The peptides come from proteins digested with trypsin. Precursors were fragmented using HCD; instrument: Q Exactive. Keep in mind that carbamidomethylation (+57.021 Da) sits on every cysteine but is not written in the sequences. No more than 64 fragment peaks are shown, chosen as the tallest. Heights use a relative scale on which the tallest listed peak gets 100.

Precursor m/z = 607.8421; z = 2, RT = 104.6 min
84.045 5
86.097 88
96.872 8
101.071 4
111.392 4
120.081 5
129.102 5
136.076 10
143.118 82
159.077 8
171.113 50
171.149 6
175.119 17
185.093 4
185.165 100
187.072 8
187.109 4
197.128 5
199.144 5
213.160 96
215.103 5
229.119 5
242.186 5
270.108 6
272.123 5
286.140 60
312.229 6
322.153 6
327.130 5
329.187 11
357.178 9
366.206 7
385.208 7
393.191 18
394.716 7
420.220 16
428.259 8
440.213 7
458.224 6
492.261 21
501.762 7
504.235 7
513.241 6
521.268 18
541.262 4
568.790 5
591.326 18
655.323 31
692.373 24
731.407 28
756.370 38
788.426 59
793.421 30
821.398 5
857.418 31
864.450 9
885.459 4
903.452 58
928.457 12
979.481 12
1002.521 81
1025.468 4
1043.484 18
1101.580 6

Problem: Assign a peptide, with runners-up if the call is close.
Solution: {"IVVDGPITGSTR": "99%"}

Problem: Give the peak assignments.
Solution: 86.10: imm. L/I | 159.08: internal-TG | 171.15: internal-VV-CO | 175.12: y1 | 185.17: a2 | 187.11: internal-VD-CO | 199.14: internal-VV | 213.16: b2 | 215.10: internal-VD | 270.11: internal-DGP | 272.12: internal-VDG | 312.23: b3 | 366.21: y7²⁺ | 394.72: y8²⁺ | 420.22: y4 | 501.76: y10²⁺ | 521.27: y5 | 731.41: y7 | 788.43: y8 | 903.45: y9 | 1002.52: y10 | 1101.58: y11
Probable co-eluting peptide: GLDATTYVAM(+15.99)R, 2+, precursor 607.30. Ions: 171.11: b2 | 286.14: b3 | 322.15: y2 | 357.18: b4 | 393.19: y3 | 458.22: b5 | 492.26: y4 | 655.32: y5 | 756.37: y6 | 821.40: b8 | 857.42: y7 | 928.46: y8 | 1043.48: y9